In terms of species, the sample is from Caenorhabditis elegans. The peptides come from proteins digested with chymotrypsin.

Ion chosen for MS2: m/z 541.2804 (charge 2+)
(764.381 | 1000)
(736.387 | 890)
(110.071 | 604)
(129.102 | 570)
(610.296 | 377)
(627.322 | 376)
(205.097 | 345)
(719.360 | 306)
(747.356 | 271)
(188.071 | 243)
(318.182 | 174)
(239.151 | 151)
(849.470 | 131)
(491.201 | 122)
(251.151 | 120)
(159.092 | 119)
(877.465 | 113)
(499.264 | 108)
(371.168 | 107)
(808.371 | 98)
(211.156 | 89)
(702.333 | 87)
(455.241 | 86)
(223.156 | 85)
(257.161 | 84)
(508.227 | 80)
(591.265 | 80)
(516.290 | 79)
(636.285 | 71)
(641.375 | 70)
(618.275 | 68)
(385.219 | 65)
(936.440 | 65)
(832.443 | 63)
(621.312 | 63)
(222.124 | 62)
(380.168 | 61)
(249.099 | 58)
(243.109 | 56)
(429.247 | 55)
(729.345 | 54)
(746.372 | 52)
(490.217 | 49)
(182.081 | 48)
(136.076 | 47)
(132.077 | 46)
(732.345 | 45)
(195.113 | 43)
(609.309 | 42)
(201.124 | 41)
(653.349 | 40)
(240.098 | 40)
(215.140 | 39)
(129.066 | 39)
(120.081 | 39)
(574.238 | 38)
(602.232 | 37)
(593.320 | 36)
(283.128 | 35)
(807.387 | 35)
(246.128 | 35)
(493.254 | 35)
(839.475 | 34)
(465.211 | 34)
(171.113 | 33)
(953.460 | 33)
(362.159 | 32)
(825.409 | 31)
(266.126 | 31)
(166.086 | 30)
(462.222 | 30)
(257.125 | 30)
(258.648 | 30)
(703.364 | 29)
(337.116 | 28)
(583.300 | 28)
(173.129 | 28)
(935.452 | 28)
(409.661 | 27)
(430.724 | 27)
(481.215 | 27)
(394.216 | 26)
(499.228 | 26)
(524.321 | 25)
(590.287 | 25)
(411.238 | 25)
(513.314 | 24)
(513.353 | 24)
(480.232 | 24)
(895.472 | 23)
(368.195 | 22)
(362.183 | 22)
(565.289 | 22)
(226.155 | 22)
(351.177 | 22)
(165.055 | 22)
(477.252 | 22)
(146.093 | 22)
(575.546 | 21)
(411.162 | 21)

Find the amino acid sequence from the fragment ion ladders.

Since the precursor at m/z 541.2804 has charge 2+, its neutral mass is 1080.546 Da.

y ladder from the C-terminus, baseline water + proton = 19.018:
y1 205.097: +186.079 = W
y2 318.182: +113.085 = L/I
y3 455.241: +137.059 = H
y4 583.300: +128.059 = Q
y6 825.409: +242.109 = maybe E + L/I, or N + Q; order not shown
y7 953.460: +128.051 = Q
From: last y ion; to: whole peptide (MH+); difference: 128.09 = K

b ions in order from the N-terminus, measured from a proton (1.007):
b2 257.161: +256.154 = maybe K + Q; order not shown
b3 385.219: +128.058 = Q
b4 499.264: +114.045 = N
b5 627.322: +128.058 = Q
b6 764.381: +137.059 = H
b7 877.465: +113.084 = L/I
Gap between the last b ion and the whole peptide (MH+, less water): 186.08 = W

The spectrum is assigned to KQQNQHIW, calculated mass 1080.546 Da. The steps do not tell L from I, so the letters chosen there are not shown by the ladders.

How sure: 0.99
Annotated peaks: imm. H at 110.07 | imm. W at 159.09 | y1 at 205.10 | int. HI-CO at 223.16 | b2-H2O at 239.15 | int. QN at 243.11 | int. HI at 251.15 | int. QQ at 257.13 | b2 at 257.16 | int. QH at 266.13 | y2 at 318.18 | b3-NH3 at 368.20 | int. QQN at 371.17 | int. NQH at 380.17 | b3 at 385.22 | b7-NH3(2+) at 430.72 | y3 at 455.24 | int. NQHI at 493.25 | int. QQNQ at 499.23 | b4 at 499.26 | int. QNQH at 508.23 | y4-H2O at 565.29 | y4 at 583.30 | b5-H2O at 609.31 | b5-NH3 at 610.30 | b5 at 627.32 | a6 at 736.39 | b6-H2O at 746.37 | b6-NH3 at 747.36 | b6 at 764.38 | y6-NH3 at 808.37 | y6 at 825.41 | a7 at 849.47 | b7 at 877.47 | y7-NH3 at 936.44 | y7 at 953.46